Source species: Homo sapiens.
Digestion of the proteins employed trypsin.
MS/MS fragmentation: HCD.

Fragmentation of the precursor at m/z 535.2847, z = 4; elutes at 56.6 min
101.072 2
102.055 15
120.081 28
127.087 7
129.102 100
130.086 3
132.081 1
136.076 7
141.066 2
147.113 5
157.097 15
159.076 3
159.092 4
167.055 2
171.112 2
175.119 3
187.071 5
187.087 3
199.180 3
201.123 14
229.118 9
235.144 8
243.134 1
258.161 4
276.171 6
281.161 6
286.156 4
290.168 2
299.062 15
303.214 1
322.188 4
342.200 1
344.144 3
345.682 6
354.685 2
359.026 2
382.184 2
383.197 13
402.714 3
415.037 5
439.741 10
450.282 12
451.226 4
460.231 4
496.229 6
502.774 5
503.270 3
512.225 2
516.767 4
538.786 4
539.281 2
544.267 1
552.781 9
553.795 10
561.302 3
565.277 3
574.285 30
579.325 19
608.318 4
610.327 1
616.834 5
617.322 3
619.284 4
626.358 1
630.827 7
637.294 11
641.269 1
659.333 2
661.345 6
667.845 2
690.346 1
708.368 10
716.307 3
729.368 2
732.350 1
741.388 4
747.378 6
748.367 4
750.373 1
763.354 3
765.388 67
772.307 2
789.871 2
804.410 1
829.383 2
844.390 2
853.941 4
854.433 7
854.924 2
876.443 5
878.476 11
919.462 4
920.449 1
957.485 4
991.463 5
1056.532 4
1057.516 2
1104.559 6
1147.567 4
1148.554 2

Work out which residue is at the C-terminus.
K (lysine).

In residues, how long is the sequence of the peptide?
Residue count: 18.

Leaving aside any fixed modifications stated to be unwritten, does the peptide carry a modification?
No, none.

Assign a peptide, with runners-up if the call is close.
GVFKKEDDIDLLGEEFRK
Estimated probability: 99%

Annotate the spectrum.
y1 (147.113) | y2 (303.214) | y3 (450.282) | y4 (579.325) | y4 2+ (290.168) | y5 (708.368) | y5 2+ (354.685) | y6 (765.388) | y6 2+ (383.197) | y7 (878.476) | y7 2+ (439.741) | y9 2+ (553.795) | y10 2+ (610.327) | y11 2+ (667.845) | y14 2+ (853.941) | y16 3+ (661.345) | b2 (157.097) | b7 (804.410) | b7 2+ (402.714) | b8 (919.462) | b8 2+ (460.231) | b9 2+ (516.767) | b10 (1147.567) | b10 2+ (574.285) | b11 2+ (630.827) | y1-NH3 (130.086) | y4-H2O 2+ (281.161) | y5-H2O (690.346) | y5-H2O 2+ (345.682) | y6-H2O (747.378) | y6-NH3 (748.367) | y11-NH3 2+ (659.333) | b3-H2O (286.156) | b8-H2O 2+ (451.226) | b10-H2O 2+ (565.277) | a2 (129.102) | a3 (276.171) | int. GE-CO (159.076) | int. LG (171.112) | int. GE (187.071) | int. DI-CO (201.123) | int. DI (229.118) | int. IDL (342.200) | int. DDI (344.144) | imm E (102.055) | imm F (120.081)

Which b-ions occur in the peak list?
b2, b7, b8, b9, b10 and b11.